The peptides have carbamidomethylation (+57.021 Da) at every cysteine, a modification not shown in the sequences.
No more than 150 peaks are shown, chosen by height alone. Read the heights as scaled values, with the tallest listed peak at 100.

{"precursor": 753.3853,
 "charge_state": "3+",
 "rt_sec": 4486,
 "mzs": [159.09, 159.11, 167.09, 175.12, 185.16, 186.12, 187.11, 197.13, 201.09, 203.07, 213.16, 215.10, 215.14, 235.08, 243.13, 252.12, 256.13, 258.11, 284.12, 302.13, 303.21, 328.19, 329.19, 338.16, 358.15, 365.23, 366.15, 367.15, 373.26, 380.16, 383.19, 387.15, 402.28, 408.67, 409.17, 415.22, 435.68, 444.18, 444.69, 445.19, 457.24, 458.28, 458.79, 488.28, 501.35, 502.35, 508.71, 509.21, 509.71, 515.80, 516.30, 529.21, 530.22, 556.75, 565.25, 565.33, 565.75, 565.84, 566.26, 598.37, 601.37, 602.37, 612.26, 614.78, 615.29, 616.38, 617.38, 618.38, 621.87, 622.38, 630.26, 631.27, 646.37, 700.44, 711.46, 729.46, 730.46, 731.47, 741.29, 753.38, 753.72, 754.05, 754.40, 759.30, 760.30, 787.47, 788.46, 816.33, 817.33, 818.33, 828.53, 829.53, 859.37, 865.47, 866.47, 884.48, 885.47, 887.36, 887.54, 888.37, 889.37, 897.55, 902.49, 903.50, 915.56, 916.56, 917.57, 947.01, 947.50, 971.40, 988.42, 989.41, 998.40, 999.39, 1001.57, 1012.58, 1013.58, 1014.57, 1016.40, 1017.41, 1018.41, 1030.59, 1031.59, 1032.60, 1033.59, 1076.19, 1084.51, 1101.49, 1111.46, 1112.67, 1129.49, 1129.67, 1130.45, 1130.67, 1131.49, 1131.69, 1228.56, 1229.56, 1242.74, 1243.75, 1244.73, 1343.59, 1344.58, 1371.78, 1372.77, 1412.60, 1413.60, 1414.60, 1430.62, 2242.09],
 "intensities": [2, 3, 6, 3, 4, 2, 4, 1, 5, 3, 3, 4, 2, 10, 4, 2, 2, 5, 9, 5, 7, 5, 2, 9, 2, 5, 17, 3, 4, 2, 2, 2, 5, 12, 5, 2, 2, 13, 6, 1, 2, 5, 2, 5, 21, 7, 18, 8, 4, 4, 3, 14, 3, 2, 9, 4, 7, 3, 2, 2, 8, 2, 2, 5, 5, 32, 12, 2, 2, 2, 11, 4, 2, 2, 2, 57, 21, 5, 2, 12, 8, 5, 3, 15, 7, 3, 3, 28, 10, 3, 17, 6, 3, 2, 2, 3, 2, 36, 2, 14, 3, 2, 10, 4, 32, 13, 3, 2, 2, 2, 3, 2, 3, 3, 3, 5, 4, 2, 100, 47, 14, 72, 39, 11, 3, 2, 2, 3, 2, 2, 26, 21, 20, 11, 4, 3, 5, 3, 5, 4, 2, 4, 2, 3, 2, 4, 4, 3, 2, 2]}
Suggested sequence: ELQNTAASEGQVVVLECRVR, probability 60%
Ions assigned:
mz,ion
1030.59,y8
1031.59,y8 isotope
1129.67,y9
1032.60,y8 2nd isotope
1130.67,y9 isotope
1012.58,y8-H2O
1013.58,y8-H2O isotope
565.33,y9²⁺
515.80,y8²⁺
243.13,b2
516.30,y8²⁺ isotope
175.12,y1
565.84,y9²⁺ isotope
215.14,a2

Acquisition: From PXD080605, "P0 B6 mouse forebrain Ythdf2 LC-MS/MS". The sample under study is from Mus musculus. Sample details: strain: C57BL/6; material: forebrain; time: postnatal day 0; genotype: Mettl14 conditional knockout (Nestin-Cre); treatment: Ythdf2 antibody pull-down; extract: co-immunoprecipitation, in-gel digest. Enzyme used for proteolysis: trypsin. The mass spectrometer used was Q Exactive Plus, with HCD as the fragmentation method.